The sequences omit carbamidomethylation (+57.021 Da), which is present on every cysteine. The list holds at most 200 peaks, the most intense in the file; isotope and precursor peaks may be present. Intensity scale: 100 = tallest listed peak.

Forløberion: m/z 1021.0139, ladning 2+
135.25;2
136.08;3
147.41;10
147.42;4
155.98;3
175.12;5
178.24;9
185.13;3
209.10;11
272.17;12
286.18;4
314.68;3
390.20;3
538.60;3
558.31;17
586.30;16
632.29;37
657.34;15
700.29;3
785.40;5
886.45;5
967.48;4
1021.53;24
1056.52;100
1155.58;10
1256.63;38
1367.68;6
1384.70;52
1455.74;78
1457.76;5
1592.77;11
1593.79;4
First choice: LATYHAQTVPLVDYYMR
Posterior probability: 0.99
Mods: none
Molecular formula: C94H141N23O26S
Error: -0.3 ppm
Bond coverage: 10 of 16
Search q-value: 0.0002
Protein: Adenylate kinase (LOC113496813, A0A7E5VUG2)
Protein positions: 190-206
Protein's organism: Trichoplusia ni
Fragment matches:
mz,ion
136.08,imm(Y)
175.12,y(1)
185.13,b(2)
209.10,internal HA
286.18,b(3)
558.31,a(5)
586.30,b(5)
632.29,y(4)
657.34,b(6)
785.40,b(7)
886.45,b(8)
967.48,b(9)-18
1056.52,y(8)
1155.58,y(9)
1256.63,y(10)
1367.68,y(11)-17
1384.70,y(11)
1455.74,y(12)
1592.77,y(13)

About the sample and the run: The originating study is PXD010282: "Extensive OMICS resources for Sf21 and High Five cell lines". Species in the dataset: Spodoptera frugiperda and Trichoplusia ni. Conditions of this sample: strain: High Five; material: cells; extract: tryptic peptides, high pH reversed-phase prefractionated; method: MaxQuant Andromeda peak list, HCD FTMS. The enzyme used for digestion was trypsin. Peaks come from MaxQuant's processed lists, in which most multiply charged fragments are given as 1+.